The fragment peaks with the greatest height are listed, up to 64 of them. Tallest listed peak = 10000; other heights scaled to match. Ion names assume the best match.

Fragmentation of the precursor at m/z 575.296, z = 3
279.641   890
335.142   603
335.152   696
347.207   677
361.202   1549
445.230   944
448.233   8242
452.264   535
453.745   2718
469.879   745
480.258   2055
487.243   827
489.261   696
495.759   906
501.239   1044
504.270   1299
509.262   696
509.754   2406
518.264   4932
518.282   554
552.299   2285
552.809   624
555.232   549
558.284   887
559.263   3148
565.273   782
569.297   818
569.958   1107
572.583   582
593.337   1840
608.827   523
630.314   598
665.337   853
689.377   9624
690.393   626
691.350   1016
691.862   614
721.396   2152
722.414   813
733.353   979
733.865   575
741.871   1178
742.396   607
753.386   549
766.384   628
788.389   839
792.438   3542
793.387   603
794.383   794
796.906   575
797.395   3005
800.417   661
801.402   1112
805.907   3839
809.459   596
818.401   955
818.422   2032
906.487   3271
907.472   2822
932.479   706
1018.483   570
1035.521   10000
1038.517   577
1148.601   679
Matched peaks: 1035.521 -> b9; 689.377 -> y5; 448.233 -> y3; 518.264 -> b9^2; 805.907 -> y13^2; 792.438 -> b7; 906.487 -> b8; 559.263 -> y4-NH3; 797.395 -> y13-NH3^2; 453.745 -> b8^2; 509.754 -> b9-NH3^2; 721.396 -> b6; 480.258 -> b4; 818.422 -> y6; 593.337 -> b5; 361.202 -> b6^2; 741.871 -> y12^2; 801.402 -> y6-NH3; 691.350 -> y11^2; 733.353 -> y12-NH3^2; 445.230 -> b8-NH3^2; 558.284 -> y4-H2O; 569.297 -> precursor-H2O^3; 932.479 -> y7; 335.152 -> y2; 509.262 -> b9-H2O^2; 1148.601 -> b10; 800.417 -> y6-H2O; 766.384 -> b13-H2O^2; 630.314 -> b11-NH3^2; 796.906 -> y13-H2O^2; 1018.483 -> b9-NH3; 452.264 -> a4
Candidates:
- IQTHIQANEIQIC(+57.02)R (0.90)
Mods: carbamidomethylation on C13
Formula: C72H122N24O23S
Calculated monoisotopic mass: 1722.8835 Da
Explained intensity: 75%
Protein match: DRTGG domain-containing protein (NEF87_001704, A0ABY6HSH7)
Position in protein: 326-339
Taxon: Candidatus Lokiarchaeum
Residues the ladder does not order: C13-R14

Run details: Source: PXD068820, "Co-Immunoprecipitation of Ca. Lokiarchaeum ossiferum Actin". Origin (species): Candidatus Lokiarchaeum ossiferum. Experimental condition: material: formaldehyde-crosslinked cell lysate; treatment: anti-Lokiactin antibody pull-down; extract: immunoprecipitation, on-bead digest. Peptides were generated by digestion with trypsin. Instrument for these spectra: timsTOF HT.